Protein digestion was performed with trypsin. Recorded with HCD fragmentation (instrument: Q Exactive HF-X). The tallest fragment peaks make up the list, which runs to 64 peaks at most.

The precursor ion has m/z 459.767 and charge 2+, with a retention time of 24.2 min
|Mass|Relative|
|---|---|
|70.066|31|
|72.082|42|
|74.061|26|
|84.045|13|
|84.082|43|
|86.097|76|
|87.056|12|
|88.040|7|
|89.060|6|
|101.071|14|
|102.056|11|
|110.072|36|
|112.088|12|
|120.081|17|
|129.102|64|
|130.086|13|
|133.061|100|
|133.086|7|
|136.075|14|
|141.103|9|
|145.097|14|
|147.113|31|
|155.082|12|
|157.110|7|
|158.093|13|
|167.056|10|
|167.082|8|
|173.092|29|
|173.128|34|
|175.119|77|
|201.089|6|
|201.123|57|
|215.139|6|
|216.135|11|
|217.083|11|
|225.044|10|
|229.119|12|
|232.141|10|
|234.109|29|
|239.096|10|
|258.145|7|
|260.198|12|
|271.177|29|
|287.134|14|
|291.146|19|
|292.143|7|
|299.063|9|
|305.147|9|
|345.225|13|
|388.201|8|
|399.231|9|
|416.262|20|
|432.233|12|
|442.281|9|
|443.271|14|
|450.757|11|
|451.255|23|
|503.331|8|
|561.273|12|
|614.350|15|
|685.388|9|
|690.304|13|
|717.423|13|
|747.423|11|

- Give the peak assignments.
    72.082 Imm-V
  74.061 a1+
  84.082 Imm-K-NH3
  112.088 Imm-R-NH3
  145.097 a2+
  155.082 b2-H2O+
  157.110 y1-H2O+
  158.093 y1-NH3+
  173.092 b2+
  175.119 y1+
  232.141 y2+
  432.233 b4+
  450.757 parent-H2O++
  451.255 parent-NH3++

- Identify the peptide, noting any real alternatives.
  1. TAKMRVGR (confidence 95%)

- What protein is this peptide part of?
  Epiplakin (EPPK1, P58107), residues 1781 to 1788.